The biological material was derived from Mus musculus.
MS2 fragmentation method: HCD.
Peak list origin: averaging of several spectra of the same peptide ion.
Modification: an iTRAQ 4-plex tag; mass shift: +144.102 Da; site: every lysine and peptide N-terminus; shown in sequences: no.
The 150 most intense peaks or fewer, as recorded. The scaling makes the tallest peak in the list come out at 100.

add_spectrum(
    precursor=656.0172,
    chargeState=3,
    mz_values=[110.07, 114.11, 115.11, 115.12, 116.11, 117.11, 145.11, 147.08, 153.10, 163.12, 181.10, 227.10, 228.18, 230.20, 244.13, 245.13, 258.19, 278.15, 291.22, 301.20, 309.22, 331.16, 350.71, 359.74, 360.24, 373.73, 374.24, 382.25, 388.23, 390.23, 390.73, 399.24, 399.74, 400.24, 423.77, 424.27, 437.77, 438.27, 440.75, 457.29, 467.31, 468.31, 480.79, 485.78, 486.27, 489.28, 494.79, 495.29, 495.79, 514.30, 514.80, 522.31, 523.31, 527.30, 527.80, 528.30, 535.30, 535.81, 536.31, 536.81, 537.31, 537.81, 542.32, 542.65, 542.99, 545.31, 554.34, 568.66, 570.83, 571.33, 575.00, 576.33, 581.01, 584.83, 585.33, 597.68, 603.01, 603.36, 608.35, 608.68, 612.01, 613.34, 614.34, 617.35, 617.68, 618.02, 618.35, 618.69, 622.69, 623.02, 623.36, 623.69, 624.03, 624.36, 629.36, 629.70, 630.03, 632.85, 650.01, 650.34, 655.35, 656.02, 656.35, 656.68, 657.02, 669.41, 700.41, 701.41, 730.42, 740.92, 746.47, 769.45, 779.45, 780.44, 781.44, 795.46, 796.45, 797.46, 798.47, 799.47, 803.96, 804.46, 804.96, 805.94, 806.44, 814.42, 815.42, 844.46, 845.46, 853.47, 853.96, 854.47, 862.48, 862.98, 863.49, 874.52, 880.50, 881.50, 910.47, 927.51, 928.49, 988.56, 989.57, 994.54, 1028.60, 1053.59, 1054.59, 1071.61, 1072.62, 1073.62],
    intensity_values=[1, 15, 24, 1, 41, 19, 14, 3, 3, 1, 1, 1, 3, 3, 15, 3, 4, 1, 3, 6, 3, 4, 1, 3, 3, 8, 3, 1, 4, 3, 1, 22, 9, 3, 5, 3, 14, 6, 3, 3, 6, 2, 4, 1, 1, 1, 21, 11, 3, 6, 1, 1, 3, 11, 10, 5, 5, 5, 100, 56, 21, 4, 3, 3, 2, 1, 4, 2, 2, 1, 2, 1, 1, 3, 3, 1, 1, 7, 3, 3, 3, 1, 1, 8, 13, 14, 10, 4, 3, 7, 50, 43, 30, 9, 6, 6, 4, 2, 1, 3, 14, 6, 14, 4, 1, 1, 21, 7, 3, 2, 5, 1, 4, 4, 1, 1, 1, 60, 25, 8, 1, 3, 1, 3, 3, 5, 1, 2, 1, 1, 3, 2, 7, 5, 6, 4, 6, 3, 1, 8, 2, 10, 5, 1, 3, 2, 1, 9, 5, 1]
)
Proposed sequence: LSKEQNT(ph)PPKSPQ
Est. probability: 99%
PTMs: phosphorylation on T7
Cleavages seen: 11 of 12
Labelled peaks: reporter ion (114.11), reporter ion (115.11), reporter ion (115.12), reporter ion (116.11), reporter ion (117.11), tag ion (145.11), y1 (147.08), y2-NH3 (227.10), a1 (230.20), y2 (244.13), y2+i (245.13), b1 (258.19), b3²⁺ (309.22), y3 (331.16), y5²⁺ (350.71), internal SK (360.24), b4²⁺ (373.73), b4²⁺+i (374.24), y6-H2O²⁺ (390.23), y6-H2O²⁺+i (390.73), y6²⁺ (399.24), y6²⁺+i (399.74), y6²⁺+2i (400.24), b5²⁺ (437.77), b5²⁺+i (438.27), y7-H3PO4²⁺ (440.75), internal PKS (457.29), internal PPK (467.31), internal PPK+i (468.31), b6-H2O²⁺ (485.78), b6-NH3²⁺ (486.27), internal SKE (489.28), b6²⁺ (494.79), b6²⁺+i (495.29), b6²⁺+2i (495.79), b7-H3PO4²⁺ (536.31), b7-H3PO4²⁺+i (536.81), b7-H3PO4²⁺+2i (537.31), b7-H3PO4²⁺+3i (537.81), internal PPKS (554.34), b8-H3PO4²⁺ (584.83), b8-H3PO4²⁺+i (585.33), y4 (603.36), parent-H3PO4³⁺ (623.36), parent-H3PO4³⁺+i (623.69), parent-H3PO4³⁺+2i (624.03), parent-H3PO4³⁺+3i (624.36), parent-H2O³⁺ (650.01), parent-NH3³⁺ (650.34), parent³⁺ (656.02), parent³⁺+i (656.35), parent³⁺+2i (656.68), parent³⁺+3i (657.02), y5 (700.41), y5+i (701.41), b4 (746.47), b10-H3PO4²⁺ (769.45), y6-H2O (779.45), y6-NH3 (780.44), y6-NH3+i (781.44), y6 (797.46), y6+i (798.47), y6+2i (799.47), y12-H3PO4²⁺ (805.94), y12-H3PO4²⁺+i (806.44), b5 (874.52), y7-H3PO4 (880.50), y7-H3PO4+i (881.50), b6 (988.56), b6+i (989.57), y8-H3PO4 (994.54), b7-H3PO4 (1071.61), b7-H3PO4+i (1072.62), b7-H3PO4+2i (1073.62)